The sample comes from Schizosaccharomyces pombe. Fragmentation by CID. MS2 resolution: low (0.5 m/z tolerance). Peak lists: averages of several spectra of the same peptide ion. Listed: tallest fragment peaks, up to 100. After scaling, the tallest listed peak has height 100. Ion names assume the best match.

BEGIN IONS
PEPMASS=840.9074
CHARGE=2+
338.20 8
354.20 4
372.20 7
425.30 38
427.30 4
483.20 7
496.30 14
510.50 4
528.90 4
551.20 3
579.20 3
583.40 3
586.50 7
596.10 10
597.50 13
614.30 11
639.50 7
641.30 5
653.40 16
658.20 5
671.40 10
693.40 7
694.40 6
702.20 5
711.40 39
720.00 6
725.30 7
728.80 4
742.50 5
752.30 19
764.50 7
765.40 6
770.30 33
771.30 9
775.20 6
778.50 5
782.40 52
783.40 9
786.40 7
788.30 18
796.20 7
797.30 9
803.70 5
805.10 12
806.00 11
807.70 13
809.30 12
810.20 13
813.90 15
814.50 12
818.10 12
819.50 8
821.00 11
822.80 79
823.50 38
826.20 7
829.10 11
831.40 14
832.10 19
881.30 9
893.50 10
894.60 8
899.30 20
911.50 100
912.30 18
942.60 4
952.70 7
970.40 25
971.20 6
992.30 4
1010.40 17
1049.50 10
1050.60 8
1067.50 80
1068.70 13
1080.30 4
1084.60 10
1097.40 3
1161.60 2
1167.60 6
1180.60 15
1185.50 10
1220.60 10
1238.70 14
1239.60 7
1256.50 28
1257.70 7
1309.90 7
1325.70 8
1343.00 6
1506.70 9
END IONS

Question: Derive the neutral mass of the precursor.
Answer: Result 1679.800 Da; calc: (m/z − 1.00728) × 2.

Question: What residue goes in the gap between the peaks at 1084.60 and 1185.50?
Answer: The spacing comes out at 100.90. That corresponds to threonine (T), residue mass 101.05.

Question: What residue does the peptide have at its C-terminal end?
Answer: R, that is, arginine.

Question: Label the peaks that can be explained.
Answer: 338.20: y2 +YR, 425.30: y3 +S, 496.30: y4 +A, 597.50: y5 +T, 711.40: y6 +N, 782.40: y7 +A, 911.50: y8 +E, 1010.40: y9 +V, 1067.50: y10 +G, 1180.60: y11 +L, 720.00: y13^2+ +EE, 372.20: b3 +ELE, 614.30: b5 +EL, 671.40: b6 +G, 770.30: b7 +V, 899.30: b8 +E, 970.40: b9 +A, 1084.60: b10 +N, 1185.50: b11 +T, 1256.50: b12 +A, 1506.70: b14 +SY, 579.20: y5-H2O, 693.40: y6-H2O, 764.50: y7-H2O, 893.50: y8-H2O, 1049.50: y10-H2O, 354.20: b3-H2O, 483.20: b4-H2O, 596.10: b5-H2O, 653.40: b6-H2O, 752.30: b7-H2O, 881.30: b8-H2O, 1167.60: b11-H2O, 1238.70: b12-H2O, 1325.70: b13-H2O, 742.50: a7, 832.10: parent-H2O^2+, 771.30: b7 isotope, 783.40: y7 isotope, 1068.70: y10 isotope, 1257.70: b12 isotope

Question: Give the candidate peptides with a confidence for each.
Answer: ELEELGVEANTASYR [99%]

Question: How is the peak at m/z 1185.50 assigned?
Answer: m/z 1185.50 = b11; the first 11 residues (ELEELGVEANT), charge 1+.

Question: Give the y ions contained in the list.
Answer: y2, y3, y4, y5, y6, y7, y8, y9, y10, y11 and y13.